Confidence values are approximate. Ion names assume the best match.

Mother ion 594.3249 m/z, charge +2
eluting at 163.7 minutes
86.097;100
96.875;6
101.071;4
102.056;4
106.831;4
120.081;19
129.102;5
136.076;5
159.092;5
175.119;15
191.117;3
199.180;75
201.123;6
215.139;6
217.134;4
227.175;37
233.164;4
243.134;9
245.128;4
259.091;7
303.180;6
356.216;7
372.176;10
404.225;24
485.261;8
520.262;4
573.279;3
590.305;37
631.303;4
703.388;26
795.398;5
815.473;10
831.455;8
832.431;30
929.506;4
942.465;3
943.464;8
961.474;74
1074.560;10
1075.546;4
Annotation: y1 +R 175.12, y2 +Q 303.18, y3 +T 404.23, y4 +W 590.31, y5 +L 703.39, y6 +E 832.43, y7 +E 961.47, y8 +L 1074.56, b2 +LL 227.18, b3 +E 356.22, b4 +E 485.26, y4-NH3 573.28, y7-H2O 943.46, a2 199.18, LE-CO internal 215.14, LE internal 243.13, EE internal 259.09, LEE internal 372.18, imm(L/I) 86.10, imm(Q) 101.07, imm(E) 102.06, imm(W) 159.09
Candidate: LLEELWTQR
Match confidence: near certain
Lower-ranked matches: n/a
Elemental formula: C54H86N14O16; Calculated monoisotopic mass: 1186.6346 Da; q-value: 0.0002; Precursor neutral mass: 1186.635 Da; Residues whose order the peaks leave open: none

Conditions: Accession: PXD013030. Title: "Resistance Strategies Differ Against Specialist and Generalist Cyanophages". Sample conditions: organism: Synechococcus; treatment: cyanophage infection. Peptides were generated by digestion with trypsin. Setup: Q Exactive, HCD.